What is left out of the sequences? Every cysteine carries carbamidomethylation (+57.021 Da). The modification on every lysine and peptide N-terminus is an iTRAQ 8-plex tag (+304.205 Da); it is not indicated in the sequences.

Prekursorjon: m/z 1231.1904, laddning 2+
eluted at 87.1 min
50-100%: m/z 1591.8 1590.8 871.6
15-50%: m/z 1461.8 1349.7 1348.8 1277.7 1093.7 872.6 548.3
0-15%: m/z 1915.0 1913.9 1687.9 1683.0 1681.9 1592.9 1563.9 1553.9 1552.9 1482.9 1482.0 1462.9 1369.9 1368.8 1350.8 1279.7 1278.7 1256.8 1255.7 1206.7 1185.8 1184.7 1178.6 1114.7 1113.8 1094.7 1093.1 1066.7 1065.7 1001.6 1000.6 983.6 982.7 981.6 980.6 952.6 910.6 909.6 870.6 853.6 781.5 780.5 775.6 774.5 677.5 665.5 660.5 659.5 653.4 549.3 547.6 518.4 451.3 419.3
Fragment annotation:
871.6 y5
1590.8 b12
1591.8 b12+i
872.6 y5+i
548.3 y2
1348.8 b10
1093.7 b7
1277.7 b9
1461.8 b11
1349.7 b10+i
1094.7 b7+i
980.6 b6
1278.7 b9+i
780.5 b4
1462.9 b11+i
1184.7 y8
982.7 y6-H2O
981.6 b6+i
1368.8 y10
909.6 b5
1113.8 y7
781.5 b4+i
1185.8 y8+i
659.5 y3-H2O
1913.9 b15
1255.7 y9
549.3 y2+i
774.5 y4
1681.9 y13
1000.6 y6
1915.0 b15+i
518.4 b2
1683.0 y13+i
1114.7 y7+i
1369.9 y10+i
1065.7 a7
1256.8 y9+i
665.5 b3
1206.7 b8
853.6 y5-H2O
1001.6 y6+i
910.6 b5+i
451.3 y1
419.3 b1
677.5 y3
1687.9 b13
775.6 y4+i
Best candidate: NVFDEAILAALEPPEPK
Confidence in the match: 0.99
Lower-ranked matches: none found
Modified residues: only the fixed ones | Elemental formula: C99[13C]14H181N25[15N]2O33 | Calculated monoisotopic mass: 2460.3726 Da | Error: -2.6 ppm | Explained intensity: 94% | Cleavages seen: 16 of 16 | Protein: Cell division control protein 42 homolog (Cdc42, Q8CFN2) | Residues: 167-183 | Precursor neutral mass: 2460.366 Da | Order not fixed by the main ion series: none

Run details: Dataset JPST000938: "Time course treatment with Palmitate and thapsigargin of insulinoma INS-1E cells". The origin of the sample is Rattus rattus. Digestion: trypsin. Mass spectrometer LTQ Orbitrap Velos, fragmentation CID. Fragments were measured at unit resolution, so match them within 0.5 m/z.